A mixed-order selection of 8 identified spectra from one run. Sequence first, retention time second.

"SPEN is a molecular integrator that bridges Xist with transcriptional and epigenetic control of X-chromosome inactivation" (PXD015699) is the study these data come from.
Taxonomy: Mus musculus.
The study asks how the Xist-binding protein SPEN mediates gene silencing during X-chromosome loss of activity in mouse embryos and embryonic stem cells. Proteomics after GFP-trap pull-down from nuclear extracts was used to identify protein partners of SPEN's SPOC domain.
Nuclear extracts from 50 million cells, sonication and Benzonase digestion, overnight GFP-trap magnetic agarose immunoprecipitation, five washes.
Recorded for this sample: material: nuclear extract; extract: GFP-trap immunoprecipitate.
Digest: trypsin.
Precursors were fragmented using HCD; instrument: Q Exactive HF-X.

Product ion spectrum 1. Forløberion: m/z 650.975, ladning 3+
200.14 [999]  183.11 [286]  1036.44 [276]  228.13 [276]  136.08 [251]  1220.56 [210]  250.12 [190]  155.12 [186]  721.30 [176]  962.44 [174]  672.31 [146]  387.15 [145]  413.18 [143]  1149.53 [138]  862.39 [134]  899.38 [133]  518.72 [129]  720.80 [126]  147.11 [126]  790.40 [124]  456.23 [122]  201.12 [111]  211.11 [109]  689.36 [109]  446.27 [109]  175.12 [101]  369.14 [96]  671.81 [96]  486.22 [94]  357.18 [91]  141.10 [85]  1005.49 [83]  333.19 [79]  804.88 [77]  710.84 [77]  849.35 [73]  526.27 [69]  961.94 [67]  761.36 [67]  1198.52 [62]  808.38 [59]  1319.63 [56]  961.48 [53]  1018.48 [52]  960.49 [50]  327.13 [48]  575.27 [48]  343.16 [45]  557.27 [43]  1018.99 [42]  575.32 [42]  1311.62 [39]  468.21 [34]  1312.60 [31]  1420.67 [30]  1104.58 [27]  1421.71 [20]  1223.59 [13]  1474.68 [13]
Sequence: NLDSTTVAIHDEEIYCK, probability 99%
Explained peaks: 200.14 a2 | 183.11 int(TV-18) | 1036.44 y8 | 228.13 b2 | 136.08 imm Y | 1220.56 y10 | 250.12 y2 | 413.18 y3 | 1149.53 y9 | 862.39 y15(2+) | 899.38 y7 | 518.72 y8(2+) | 147.11 y1 | 201.12 int(TV) | 211.11 b2-17 | 804.88 y14(2+) | 710.84 y12(2+) | 526.27 y4 | 761.36 y13(2+) | 1319.63 y11 | 343.16 b3 | 1420.67 y12
Looks chimeric with: SAQEHQGMASGLEGTARPNILVSQTNELASR [z=5] - 175.12 y1 | 333.19 y3 | 446.27 y4 | 689.36 y6 | 790.40 y7 | 1005.49 y9
Eluted at 54.0 min

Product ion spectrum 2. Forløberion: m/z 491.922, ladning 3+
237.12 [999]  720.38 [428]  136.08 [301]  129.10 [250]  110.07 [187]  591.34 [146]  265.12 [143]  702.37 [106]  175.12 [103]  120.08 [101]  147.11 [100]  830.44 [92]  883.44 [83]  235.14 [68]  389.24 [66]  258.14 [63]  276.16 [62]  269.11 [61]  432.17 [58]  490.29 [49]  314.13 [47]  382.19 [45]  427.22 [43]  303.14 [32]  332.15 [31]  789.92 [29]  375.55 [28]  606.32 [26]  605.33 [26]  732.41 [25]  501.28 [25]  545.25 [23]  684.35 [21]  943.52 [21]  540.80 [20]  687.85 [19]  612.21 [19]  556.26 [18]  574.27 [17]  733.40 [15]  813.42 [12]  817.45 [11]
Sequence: VYMHLPQTDNKK, probability 99%
Explained peaks: 136.08 imm Y | 129.10 y1-18 | 110.07 imm H | 147.11 y1 | 830.44 y7 | 235.14 a2 | 432.17 int(YMH) | 382.19 int(MHL) | 606.32 y10(2+) | 605.33 y5 | 545.25 int(YMHL) | 943.52 y8 | 540.80 y9(2+) | 687.85 y11(2+) | 813.42 y7-17
Looks chimeric with: TYETTLEK [z=2] - 265.12 b2 | 276.16 y2 | 389.24 y3 | 490.29 y4 | 591.34 y5 | 720.38 y6 | 883.44 y7
Eluted at 27.7 min

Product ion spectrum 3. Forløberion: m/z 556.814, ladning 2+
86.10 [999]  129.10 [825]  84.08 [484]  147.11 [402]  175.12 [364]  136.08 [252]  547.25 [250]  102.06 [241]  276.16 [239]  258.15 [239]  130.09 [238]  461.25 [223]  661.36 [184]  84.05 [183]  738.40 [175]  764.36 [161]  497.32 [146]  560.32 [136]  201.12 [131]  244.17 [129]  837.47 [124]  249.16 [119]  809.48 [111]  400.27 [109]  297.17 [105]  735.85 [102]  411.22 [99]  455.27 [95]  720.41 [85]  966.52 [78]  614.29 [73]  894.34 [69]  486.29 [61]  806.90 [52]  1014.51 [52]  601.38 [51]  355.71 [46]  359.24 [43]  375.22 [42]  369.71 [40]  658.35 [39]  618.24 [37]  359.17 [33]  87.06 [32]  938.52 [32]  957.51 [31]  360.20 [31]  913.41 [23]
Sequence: ARNLPWVEK, probability 98%
Explained peaks: 86.10 imm L/I | 129.10 y1-18 | 84.08 imm K-17 | 147.11 y1 | 102.06 imm E | 276.16 y2 | 258.15 y2-18 | 130.09 y1-17 | 84.05 imm E-18 | 738.40 b6 | 837.47 b7 | 809.48 a7 | 455.27 b4 | 966.52 b8 | 375.22 y3 | 369.71 b6(2+) | 658.35 y5 | 87.06 imm N | 938.52 a8
Eluted at 35.5 min

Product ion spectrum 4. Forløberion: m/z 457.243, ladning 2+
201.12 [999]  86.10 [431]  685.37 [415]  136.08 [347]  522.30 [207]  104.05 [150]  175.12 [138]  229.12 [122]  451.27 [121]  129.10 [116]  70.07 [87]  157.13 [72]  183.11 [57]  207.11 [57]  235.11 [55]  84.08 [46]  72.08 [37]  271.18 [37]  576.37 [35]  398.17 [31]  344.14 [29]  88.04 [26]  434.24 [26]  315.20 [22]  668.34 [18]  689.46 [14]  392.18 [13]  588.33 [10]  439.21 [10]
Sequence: DIYAYLR, probability 95%
Explained peaks: 201.12 a2 | 86.10 imm L/I | 685.37 y5 | 136.08 imm Y | 522.30 y4 | 175.12 y1 | 229.12 b2 | 451.27 y3 | 207.11 int(YA-28) | 235.11 int(YA) | 271.18 y2-17 | 398.17 int(YAY) | 88.04 a1 | 434.24 y3-17 | 668.34 y5-17 | 392.18 b3
Eluted at 63.6 min

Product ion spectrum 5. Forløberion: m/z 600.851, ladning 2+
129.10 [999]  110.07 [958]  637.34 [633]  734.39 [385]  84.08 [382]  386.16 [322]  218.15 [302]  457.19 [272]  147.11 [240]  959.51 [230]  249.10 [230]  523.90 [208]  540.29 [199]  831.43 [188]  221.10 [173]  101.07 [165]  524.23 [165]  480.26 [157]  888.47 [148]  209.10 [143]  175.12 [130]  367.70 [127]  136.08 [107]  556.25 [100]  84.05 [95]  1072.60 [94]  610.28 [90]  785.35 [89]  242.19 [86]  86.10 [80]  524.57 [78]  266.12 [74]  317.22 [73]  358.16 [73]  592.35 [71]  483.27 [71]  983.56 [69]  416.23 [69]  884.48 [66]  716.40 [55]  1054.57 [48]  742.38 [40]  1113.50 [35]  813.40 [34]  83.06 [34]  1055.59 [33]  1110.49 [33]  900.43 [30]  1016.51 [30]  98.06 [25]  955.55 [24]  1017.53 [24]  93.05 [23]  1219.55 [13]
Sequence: KIKDDNGLVAK, probability 99%
Explained peaks: 129.10 y1-18 | 84.08 imm K-17 | 218.15 y2 | 147.11 y1 | 959.51 y9 | 480.26 y9(2+) | 1072.60 y10 | 242.19 b2 | 86.10 imm L/I | 317.22 y3 | 983.56 b9 | 884.48 b8 | 716.40 y7
Eluted at 20.6 min

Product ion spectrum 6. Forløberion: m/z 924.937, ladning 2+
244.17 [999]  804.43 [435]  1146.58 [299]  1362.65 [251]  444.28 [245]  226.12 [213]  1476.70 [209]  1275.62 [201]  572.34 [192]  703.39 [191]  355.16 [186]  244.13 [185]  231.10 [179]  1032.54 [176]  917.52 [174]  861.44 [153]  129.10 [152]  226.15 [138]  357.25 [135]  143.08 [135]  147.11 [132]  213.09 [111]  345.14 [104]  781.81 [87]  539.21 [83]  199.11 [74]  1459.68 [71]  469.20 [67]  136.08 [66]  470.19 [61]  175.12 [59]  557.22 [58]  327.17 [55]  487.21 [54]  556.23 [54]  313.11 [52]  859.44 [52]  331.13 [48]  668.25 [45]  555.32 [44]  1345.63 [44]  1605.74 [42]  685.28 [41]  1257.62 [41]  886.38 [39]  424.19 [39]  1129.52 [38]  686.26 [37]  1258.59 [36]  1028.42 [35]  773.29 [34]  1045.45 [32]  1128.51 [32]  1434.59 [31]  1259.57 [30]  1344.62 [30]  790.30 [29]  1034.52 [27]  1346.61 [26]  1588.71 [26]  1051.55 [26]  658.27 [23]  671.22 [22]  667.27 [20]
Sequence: AATENSENDITMQSLPK, probability 99%
Explained peaks: 244.17 y2 | 804.43 y7 | 1146.58 y10 | 1362.65 y12 | 444.28 y4 | 226.12 b3-18 | 1476.70 y13 | 1275.62 y11 | 572.34 y5 | 703.39 y6 | 355.16 b4-18 | 244.13 b3 | 231.10 int(TE) | 1032.54 y9 | 917.52 y8 | 129.10 y1-18 | 226.15 y2-18 | 357.25 y3 | 143.08 b2 | 147.11 y1 | 213.09 int(TE-18) | 345.14 int(TEN) | 1459.68 y13-17 | 469.20 b5-18 | 470.19 b5-17 | 557.22 b6-17 | 487.21 b5 | 556.23 b6-18 | 313.11 int(ENS-18) | 331.13 int(ENS) | 1345.63 y12-17 | 1605.74 y14 | 685.28 b7-18 | 1257.62 y11-18 | 686.26 b7-17 | 1258.59 y11-17 | 1028.42 b10-17 | 1045.45 b10
Eluted at 49.0 min

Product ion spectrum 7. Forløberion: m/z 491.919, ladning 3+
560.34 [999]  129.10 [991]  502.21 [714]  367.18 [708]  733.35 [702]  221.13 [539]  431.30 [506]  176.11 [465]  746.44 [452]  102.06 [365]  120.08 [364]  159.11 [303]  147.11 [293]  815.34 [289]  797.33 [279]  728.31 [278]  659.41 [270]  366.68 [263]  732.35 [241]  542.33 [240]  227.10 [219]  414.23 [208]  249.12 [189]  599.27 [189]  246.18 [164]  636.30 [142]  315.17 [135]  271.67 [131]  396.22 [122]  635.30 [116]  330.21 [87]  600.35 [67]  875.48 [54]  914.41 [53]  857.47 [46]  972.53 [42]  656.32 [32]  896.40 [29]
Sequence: KDEEPESVEGKVK, probability 99%
Explained peaks: 560.34 y5 | 129.10 y1-18 | 502.21 b4 | 431.30 y4 | 746.44 y7 | 102.06 imm E | 147.11 y1 | 815.34 b7 | 797.33 b7-18 | 728.31 b6 | 659.41 y6 | 542.33 y5-18 | 227.10 b2-17 | 414.23 int(VEGK) | 599.27 b5 | 246.18 y2 | 315.17 int(EGK) | 271.67 y5-18(2+) | 330.21 y6(2+) | 875.48 y8 | 914.41 b8 | 857.47 y8-18 | 972.53 y9 | 896.40 b8-18
Eluted at 21.5 min

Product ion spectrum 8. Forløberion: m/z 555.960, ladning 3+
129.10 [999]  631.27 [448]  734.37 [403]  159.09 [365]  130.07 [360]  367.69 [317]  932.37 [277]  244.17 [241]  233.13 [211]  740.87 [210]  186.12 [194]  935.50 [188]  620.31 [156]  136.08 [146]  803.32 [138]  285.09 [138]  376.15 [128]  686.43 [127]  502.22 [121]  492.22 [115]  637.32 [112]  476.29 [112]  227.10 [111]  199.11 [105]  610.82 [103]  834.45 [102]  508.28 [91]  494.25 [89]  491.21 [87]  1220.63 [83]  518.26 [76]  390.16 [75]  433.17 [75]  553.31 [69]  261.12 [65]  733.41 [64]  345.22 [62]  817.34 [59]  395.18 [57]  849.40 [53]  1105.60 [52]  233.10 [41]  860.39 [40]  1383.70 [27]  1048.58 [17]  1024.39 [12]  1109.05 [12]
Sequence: GKPYDGITTIKEMGR, probability 99%
Explained peaks: 740.87 y13(2+) | 186.12 b2 | 935.50 y8 | 620.31 y5 | 136.08 imm Y | 376.15 int(PYD) | 492.22 y4 | 610.82 y11(2+) | 834.45 y7 | 494.25 y13(3+) | 1220.63 y11 | 433.17 int(PYDG) | 553.31 y10(2+) | 733.41 y6 | 1105.60 y10 | 1383.70 y12 | 1048.58 y9
Looks chimeric with: SREEEWDPEYTPK [z=3] - 244.17 y2 | 345.22 y3 | 502.22 b4 | 508.28 y4 | 631.27 b5 | 637.32 y5 | 734.37 y6 | 817.34 b6 | 849.40 y7 | 932.37 b7
Eluted at 39.1 min